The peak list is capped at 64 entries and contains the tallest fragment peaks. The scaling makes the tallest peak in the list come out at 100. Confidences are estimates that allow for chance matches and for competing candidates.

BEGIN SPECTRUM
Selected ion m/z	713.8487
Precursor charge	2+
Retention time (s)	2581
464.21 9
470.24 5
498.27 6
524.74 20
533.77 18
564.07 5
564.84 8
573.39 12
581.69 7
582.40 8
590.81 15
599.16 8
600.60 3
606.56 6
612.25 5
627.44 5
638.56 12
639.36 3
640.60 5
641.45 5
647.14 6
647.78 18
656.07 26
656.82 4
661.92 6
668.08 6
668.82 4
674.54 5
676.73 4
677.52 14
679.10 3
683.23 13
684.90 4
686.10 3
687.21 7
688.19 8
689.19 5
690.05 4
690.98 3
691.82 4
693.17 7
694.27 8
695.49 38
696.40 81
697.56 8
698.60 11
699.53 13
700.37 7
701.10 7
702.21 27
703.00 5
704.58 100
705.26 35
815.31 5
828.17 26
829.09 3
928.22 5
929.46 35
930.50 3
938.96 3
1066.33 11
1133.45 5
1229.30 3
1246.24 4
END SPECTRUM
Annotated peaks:
- 464.21: y4
- 627.44: y5
- 929.46: y8
- 1066.33: y9
- 533.77: y9^2
- 590.81: y10^2
- 599.16: b5
- 1133.45: b10
- 524.74: y9-18^2
- 704.58: p-18^2
- 930.50: y8 iso1
Likeliest peptide: DMNHTNSYGIIR[Label:13C(6)]
Reliability: secure, 99%
Formula: C53[13C]6H93N19O20S | Calculated mass: 1425.6766 Da | Precursor error: +4.4 ppm | Intensity explained: 30% | Bonds covered: 7 of 11 | From protein: Pre-mRNA-processing-splicing factor 8 (Prpf8, Q99PV0) | Protein positions: 1021-1032 | Organism: Mus musculus

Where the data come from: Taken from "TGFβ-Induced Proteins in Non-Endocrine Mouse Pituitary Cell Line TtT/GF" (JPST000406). The biological source of the sample is Mus musculus. TtT/GF cells SILAC-labelled (light Arg/Lys vs 13C6 Arg/Lys); vehicle (light) mixed with TGFβ or SB431542 (heavy) samples; proteins fractionated into about 24 fractions; LC-MS/MS on LTQ Orbitrap. Conditions of this sample: strain: TtT/GF; material: cultured cells; silac mix: vehicle (light) and SB431542 TGFβ receptor I inhibitor (heavy); fraction: fraction 15. The sample was digested using trypsin. Measurements were performed with LTQ Orbitrap as the instrument. Fragment m/z values are accurate only to about 0.5.